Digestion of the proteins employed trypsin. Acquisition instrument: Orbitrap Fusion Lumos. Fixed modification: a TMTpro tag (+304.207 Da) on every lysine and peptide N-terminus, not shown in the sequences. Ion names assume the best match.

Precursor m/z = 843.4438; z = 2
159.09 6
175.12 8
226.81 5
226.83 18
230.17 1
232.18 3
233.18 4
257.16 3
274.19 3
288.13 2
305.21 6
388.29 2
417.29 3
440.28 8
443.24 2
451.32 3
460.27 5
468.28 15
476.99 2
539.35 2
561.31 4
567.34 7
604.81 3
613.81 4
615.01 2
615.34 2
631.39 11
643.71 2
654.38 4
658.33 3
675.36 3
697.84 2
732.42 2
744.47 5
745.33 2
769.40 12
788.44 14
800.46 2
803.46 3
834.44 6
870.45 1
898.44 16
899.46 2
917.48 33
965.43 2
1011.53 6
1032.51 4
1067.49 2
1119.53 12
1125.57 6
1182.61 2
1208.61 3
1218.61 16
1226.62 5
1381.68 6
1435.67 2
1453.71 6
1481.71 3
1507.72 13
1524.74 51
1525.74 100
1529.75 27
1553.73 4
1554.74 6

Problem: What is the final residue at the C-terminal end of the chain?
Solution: That is arginine (R).

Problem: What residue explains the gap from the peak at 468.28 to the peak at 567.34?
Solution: The difference is 99.06, which corresponds to valine (V), residue mass 99.07.

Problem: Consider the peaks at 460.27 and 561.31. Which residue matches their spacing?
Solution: gap=101.04; residue=threonine (T); residue mass=101.05

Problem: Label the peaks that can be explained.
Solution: imm. W (159.09) | y1 (175.12) | y2-NH3 (257.16) | y2 (274.19) | int(TW) (288.13) | intact tag (305.21) | a1 (440.28) | y3-NH3 (443.24) | y3 (460.27) | b1 (468.28) | a2 (539.35) | y4 (561.31) | b2 (567.34) | b3 (654.38) | y5-NH3 (658.33) | y5 (675.36) | b4 (769.40) | y6 (788.44) | precursor-H2O++ (834.44) | a5 (870.45) | b5 (898.44) | y7-H2O (899.46) | y7 (917.48) | b6 (1011.53) | y8 (1032.51) | y9 (1119.53) | b7 (1125.57) | b8-H2O (1208.61) | y10 (1218.61) | b8 (1226.62)

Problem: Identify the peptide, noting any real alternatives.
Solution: YVSDELNTWVR (almost certain)

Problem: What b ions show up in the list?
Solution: b1, b2, b3, b4, b5, b6, b7 and b8.

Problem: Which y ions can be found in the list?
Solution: y1, y2, y3, y4, y5, y6, y7, y8, y9 and y10.

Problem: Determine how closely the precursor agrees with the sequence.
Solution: The mass error is -0.9 ppm, as the calculated m/z is 843.4445.

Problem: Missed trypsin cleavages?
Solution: No missed cleavages.